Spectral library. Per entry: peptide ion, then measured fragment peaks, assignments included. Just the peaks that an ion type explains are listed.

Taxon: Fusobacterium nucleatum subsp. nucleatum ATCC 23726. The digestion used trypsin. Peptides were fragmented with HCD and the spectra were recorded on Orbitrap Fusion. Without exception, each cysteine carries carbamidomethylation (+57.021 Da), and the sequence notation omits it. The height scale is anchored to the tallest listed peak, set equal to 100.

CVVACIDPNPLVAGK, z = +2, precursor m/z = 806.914
147.113 -- 20 = y1
204.134 -- 18 = y2
275.173 -- 41 = y3
374.240 -- 17 = y4
389.151 -- 22 = internal CID
422.241 -- 14 = internal PNPL
430.211 -- 22 = b4
447.237 -- 11 = y9-NH3 2+
584.377 -- 41 = y6
795.476 -- 100 = y8
910.502 -- 62 = y9
1023.572 -- 29 = y10
1183.622 -- 18 = y11
Conf.: 0.99

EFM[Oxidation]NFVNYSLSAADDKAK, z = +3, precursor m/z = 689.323
214.118 -- 11 = internal VN
218.149 -- 10 = y2
249.123 -- 27 = a2
250.120 -- 16 = internal NY-CO
262.084 -- 12 = internal M[Oxidation]N
278.115 -- 9 = internal NY
346.245 -- 21 = y3
361.185 -- 13 = internal NFV
406.143 -- 48 = b3-H2O
409.156 -- 14 = internal FM[Oxidation]N
430.194 -- 12 = internal ADDK
461.271 -- 21 = y4
520.192 -- 17 = b4-H2O
576.293 -- 22 = y5
647.336 -- 49 = y6
667.256 -- 34 = b5-H2O
685.270 -- 15 = b5
718.376 -- 40 = y7
805.406 -- 100 = y8
918.486 -- 38 = y9
1005.520 -- 49 = y10
1168.581 -- 16 = y11
1282.622 -- 19 = y12
Conf.: 0.99